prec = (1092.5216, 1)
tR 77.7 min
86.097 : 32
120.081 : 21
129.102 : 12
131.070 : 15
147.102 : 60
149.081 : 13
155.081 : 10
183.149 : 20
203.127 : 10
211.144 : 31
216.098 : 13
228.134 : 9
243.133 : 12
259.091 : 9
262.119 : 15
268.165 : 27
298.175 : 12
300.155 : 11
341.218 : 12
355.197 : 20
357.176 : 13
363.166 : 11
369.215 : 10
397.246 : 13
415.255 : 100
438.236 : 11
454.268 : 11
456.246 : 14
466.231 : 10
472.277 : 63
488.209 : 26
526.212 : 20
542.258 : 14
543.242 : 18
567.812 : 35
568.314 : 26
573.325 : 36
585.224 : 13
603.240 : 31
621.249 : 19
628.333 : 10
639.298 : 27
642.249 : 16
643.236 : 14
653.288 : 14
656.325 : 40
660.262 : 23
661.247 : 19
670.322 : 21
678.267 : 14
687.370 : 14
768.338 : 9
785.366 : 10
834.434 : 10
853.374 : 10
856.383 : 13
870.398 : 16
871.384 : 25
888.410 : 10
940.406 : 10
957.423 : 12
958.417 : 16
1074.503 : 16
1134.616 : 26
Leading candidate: EEFNTGPLSV, 0.99
Precursor error: +0.7 ppm | Intensity explained: 47% | Cleavages seen: 6 of 9 | From protein: Small nuclear ribonucleoprotein Sm D2 (SNRPD2, P62316) | Observed mass: 1091.514 Da
Explained peaks:
86.097 : 32 [immonium L/I]
120.081 : 21 [immonium F]
129.102 : 12 [unknown]
131.070 : 15 [unknown]
147.102 : 60 [unknown]
149.081 : 13 [unknown]
155.081 : 10 [unknown]
183.149 : 20 [unknown]
203.127 : 10 [unknown]
211.144 : 31 [unknown]
216.098 : 13 [unknown]
228.134 : 9 [unknown]
243.133 : 12 [unknown]
259.091 : 9 [b2]
262.119 : 15 [unknown]
268.165 : 27 [int. GPL]
298.175 : 12 [int. PLS]
300.155 : 11 [unknown]
341.218 : 12 [unknown]
355.197 : 20 [int. GPLS]
357.176 : 13 [unknown]
363.166 : 11 [int. FNT]
369.215 : 10 [int. TGPL]
397.246 : 13 [y4-18]
415.255 : 100 [y4]
438.236 : 11 [unknown]
454.268 : 11 [y5-18]
456.246 : 14 [unknown]
466.231 : 10 [unknown]
472.277 : 63 [y5]
488.209 : 26 [unknown]
526.212 : 20 [unknown]
542.258 : 14 [unknown]
543.242 : 18 [unknown]
567.812 : 35 [unknown]
568.314 : 26 [unknown]
573.325 : 36 [y6]
585.224 : 13 [unknown]
603.240 : 31 [b5-18]
621.249 : 19 [b5]
628.333 : 10 [unknown]
639.298 : 27 [unknown]
642.249 : 16 [unknown]
643.236 : 14 [unknown]
653.288 : 14 [unknown]
656.325 : 40 [unknown]
660.262 : 23 [b6-18]
661.247 : 19 [b6-17]
670.322 : 21 [unknown]
678.267 : 14 [b6]
687.370 : 14 [y7]
768.338 : 9 [unknown]
785.366 : 10 [unknown]
834.434 : 10 [y8]
853.374 : 10 [unknown]
856.383 : 13 [unknown]
870.398 : 16 [b8-18]
871.384 : 25 [b8-17]
888.410 : 10 [b8]
940.406 : 10 [unknown]
957.423 : 12 [b9-18]
958.417 : 16 [b9-17]
1074.503 : 16 [parent-18]
1134.616 : 26 [unknown]

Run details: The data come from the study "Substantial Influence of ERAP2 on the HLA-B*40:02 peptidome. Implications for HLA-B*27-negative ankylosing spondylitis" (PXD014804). Origin (species): Homo sapiens. The sample: strain: HMy2.C1R transfected with HLA-B*40:02; material: B lymphoblastoid cells; extract: HLA class I-bound peptides (W6/32 immunoaffinity, acid elution). No digest: the peptides were measured without adding a protease. The spectra come from Q Exactive, and fragmentation was by HCD.